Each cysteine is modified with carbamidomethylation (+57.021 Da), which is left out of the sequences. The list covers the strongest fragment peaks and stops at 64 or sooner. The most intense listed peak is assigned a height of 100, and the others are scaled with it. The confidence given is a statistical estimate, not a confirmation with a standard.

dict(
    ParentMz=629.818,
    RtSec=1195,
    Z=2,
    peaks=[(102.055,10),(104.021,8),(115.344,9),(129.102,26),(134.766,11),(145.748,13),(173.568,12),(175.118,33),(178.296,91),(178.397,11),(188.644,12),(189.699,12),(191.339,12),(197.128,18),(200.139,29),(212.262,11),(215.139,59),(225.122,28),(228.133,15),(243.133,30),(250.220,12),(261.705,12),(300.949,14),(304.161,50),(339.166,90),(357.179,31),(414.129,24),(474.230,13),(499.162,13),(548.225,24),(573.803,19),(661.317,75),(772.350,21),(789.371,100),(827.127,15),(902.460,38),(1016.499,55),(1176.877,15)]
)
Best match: ELNIQLEDER, 99%
PTMs: none
Calculated monoisotopic mass: 1257.6201 Da
Backbone bonds with an ion: 7 of 9
Neutral mass: 1257.621 Da
Residues whose order the peaks leave open: E1-L2, E7-D8
Annotated peaks:
y1 175.118
y2 304.161
y4 548.225
y5 661.317
y6 789.371
y7 902.460
y8 1016.499
b2 243.133
b3 357.179
y6-NH3 772.350
b2-H2O 225.122
b3-H2O 339.166
a1 102.055
a2 215.139
int. LN-CO 200.139
int. LN 228.133

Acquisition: organism=Xenopus laevis. Conditions of this sample: material: egg extract replicating chromatin; fraction: band 04. Digestion was done with trypsin. The instrument used was Orbitrap Fusion Lumos.